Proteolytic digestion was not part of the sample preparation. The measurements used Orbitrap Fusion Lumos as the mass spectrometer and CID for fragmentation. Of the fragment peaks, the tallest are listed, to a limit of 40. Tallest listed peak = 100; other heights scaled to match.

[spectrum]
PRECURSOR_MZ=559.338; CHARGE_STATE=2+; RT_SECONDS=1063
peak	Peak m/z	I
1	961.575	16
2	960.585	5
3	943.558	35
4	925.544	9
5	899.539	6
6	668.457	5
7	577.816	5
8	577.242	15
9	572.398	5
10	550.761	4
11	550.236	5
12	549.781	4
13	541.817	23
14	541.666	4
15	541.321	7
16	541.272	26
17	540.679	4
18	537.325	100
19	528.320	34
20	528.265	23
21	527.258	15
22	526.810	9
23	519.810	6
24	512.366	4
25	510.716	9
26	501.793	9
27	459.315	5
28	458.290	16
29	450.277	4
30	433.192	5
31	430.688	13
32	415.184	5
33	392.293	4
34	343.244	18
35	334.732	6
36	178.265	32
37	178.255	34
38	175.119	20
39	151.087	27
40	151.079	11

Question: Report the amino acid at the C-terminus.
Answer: R, arginine.

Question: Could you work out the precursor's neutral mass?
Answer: Multiplying (m/z − 1.00728) by 2 gives a neutral mass of 1116.661 Da.

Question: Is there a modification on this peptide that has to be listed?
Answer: Modifications to report: none.

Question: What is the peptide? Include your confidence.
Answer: TTTEIIKRR (prob. 99%)

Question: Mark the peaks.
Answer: {"175.119": "y1", "334.732": "y5-NH3(2+)", "343.244": "y5(2+)", "415.184": "b4-H2O", "433.192": "b4", "458.290": "y7(2+)", "459.315": "y3", "528.265": "b5-H2O", "572.398": "y4", "668.457": "y5-NH3", "925.544": "b8-H2O", "943.558": "b8"}

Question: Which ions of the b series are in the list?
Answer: b4 and b8.

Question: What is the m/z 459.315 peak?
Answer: The signal at m/z 459.315 is annotated y3: the last 3 residues (KRR), charge 1+.